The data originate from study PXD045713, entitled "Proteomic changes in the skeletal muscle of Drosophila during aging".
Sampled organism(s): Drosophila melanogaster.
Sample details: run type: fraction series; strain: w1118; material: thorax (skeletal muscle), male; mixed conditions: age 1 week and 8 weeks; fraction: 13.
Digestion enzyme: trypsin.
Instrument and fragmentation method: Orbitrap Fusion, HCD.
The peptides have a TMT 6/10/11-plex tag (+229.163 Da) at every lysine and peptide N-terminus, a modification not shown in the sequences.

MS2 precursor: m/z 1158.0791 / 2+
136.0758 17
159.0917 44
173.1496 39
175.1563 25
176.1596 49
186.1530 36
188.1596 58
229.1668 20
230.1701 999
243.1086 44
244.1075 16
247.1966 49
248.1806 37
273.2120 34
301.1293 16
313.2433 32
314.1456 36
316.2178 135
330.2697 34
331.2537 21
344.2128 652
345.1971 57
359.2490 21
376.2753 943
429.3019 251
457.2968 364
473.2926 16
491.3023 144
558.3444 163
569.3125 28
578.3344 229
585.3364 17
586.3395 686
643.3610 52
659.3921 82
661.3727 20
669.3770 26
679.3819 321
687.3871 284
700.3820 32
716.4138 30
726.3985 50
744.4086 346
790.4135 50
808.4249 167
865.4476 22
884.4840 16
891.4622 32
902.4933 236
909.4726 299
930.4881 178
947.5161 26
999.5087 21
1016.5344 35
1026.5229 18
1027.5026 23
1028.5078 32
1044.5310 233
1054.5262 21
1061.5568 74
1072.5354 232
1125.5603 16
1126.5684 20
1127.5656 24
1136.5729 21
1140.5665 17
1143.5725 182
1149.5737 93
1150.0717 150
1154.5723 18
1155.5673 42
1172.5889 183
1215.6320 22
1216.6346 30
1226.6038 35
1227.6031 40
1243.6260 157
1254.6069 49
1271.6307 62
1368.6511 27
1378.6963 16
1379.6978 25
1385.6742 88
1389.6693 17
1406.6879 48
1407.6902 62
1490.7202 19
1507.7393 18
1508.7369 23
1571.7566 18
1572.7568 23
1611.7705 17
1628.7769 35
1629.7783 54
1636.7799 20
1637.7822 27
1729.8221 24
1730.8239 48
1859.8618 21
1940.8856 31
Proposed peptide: NLETGWNQAYTETSDK
Estimated confidence: 99%
Theoretical neutral mass: 2314.1483 Da
Precursor error: -2.0 ppm
Intensity explained: 91%
Bond coverage: 15 of 15
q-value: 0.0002
Source protein: Muscle-specific protein 300 kDa (Msp300, M9MRD1)
Residues: 1900-1915
Species: Drosophila melanogaster
Neutral mass: 2314.144 Da
Fragment matches: {"y1": 376.2753, "y2": 491.3023, "y3": 578.3344, "y4": 679.3819, "y5": 808.4249, "y6": 909.4726, "y7": 1072.5354, "y8": 1143.5725, "y9": 1271.6307, "y10": 1385.6742, "y11": 1571.7566, "y12": 1628.7769, "y13": 1729.8221, "b1": 344.2128, "b2": 457.2968, "b3": 586.3395, "b4": 687.3871, "b5": 744.4086, "b6": 930.4881, "b7": 1044.5310, "b8": 1172.5889, "b9": 1243.6260, "b10": 1406.6879, "b11": 1507.7393, "b12": 1636.7799, "y1-NH3": 359.2490, "y2-H2O": 473.2926, "y4-H2O": 661.3727, "y5-H2O": 790.4135, "y6-H2O": 891.4622, "y7-H2O": 1054.5262, "y8-H2O": 1125.5603, "y9-NH3": 1254.6069, "y10-NH3": 1368.6511, "b3-NH3": 569.3125, "b4-H2O": 669.3770, "b5-H2O": 726.3985, "b7-H2O": 1026.5229, "b7-NH3": 1027.5026, "b8-H2O": 1154.5723, "b8-NH3": 1155.5673, "b9-NH3": 1226.6038, "b10-NH3": 1389.6693, "b11-NH3": 1490.7202, "a1": 316.2178, "a2": 429.3019, "a3": 558.3444, "a4": 659.3921, "a5": 716.4138, "a6": 902.4933, "a7": 1016.5344, "a9": 1215.6320, "a10": 1378.6963, "p-NH3 2+": 1149.5737, "NQ internal": 243.1086, "GW internal": 244.1075, "WN internal": 301.1293, "NQA internal": 314.1456, "Imm-Y": 136.0758, "Imm-W": 159.0917, "tag ion": 230.1701, "y8-H2O 13C": 1126.5684, "y8-H2O 13C2": 1127.5656, "p-NH3 2+ 13C": 1150.0717, "a9 13C": 1216.6346, "b9-NH3 13C": 1227.6031, "a10 13C": 1379.6978, "b10 13C": 1407.6902, "b11 13C": 1508.7369, "y11 13C": 1572.7568, "y12 13C": 1629.7783, "b12 13C": 1637.7822, "y13 13C": 1730.8239}